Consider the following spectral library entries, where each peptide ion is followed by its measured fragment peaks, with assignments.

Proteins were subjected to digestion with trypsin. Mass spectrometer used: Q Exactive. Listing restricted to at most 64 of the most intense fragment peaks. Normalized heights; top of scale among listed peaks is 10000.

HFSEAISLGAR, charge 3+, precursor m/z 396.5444
(86.097 10000) = immonium L/I
(120.081 6704) = immonium F
(503.294 5127) = y5+
(572.247 3074) = b5+
(303.178 2891) = y3+
(175.119 2698) = y1+
(498.214 2683)
(573.336 2136)
(460.252 2026)
(645.283 1962)
(285.135 1813) = b2+
(110.072 1790) = immonium H
(191.118 1675)
(416.263 1631) = y4+
(501.211 1483) = b4+
(173.129 1335) = internal-IS-CO
(254.150 1046) = internal-AIS-H2O
(143.118 1044) = internal-LG-CO
(158.093 919) = y1-NH3+
(544.252 886) = a5+
(136.076 872)
(257.140 870) = a2+
(129.103 836)
(157.134 763) = internal-AI-CO
(84.082 726)
(219.113 690)
(286.152 659) = y3-NH3+
(267.149 652)
(483.199 595) = b4-H2O+
(185.129 557) = internal-AI
(554.236 495) = b5-H2O+
(171.113 493) = internal-LG
(147.113 461)
(831.476 445)
(389.215 429)
(130.086 423)
(318.123 421)
(754.356 407) = b7-H2O+
(199.435 396)
(416.299 367)
(581.332 343)
(113.071 335)
(185.165 329)
(201.123 318) = internal-IS
(324.146 307)
(288.203 304)
(372.169 298) = b3+
(616.379 292) = y6+
(660.369 284)
(112.087 276) = immonium R-NH3
(871.472 274)
(685.331 263) = b6+
(199.181 259)
(283.165 247)
(115.087 245)
(646.354 234)
(104.053 233)
(354.157 232) = b3-H2O+
(116.071 229)
(335.152 227)
(84.045 225) = immonium E-H2O
(565.283 218)
(407.205 192)
(272.161 190) = internal-AIS
Certainty: 99%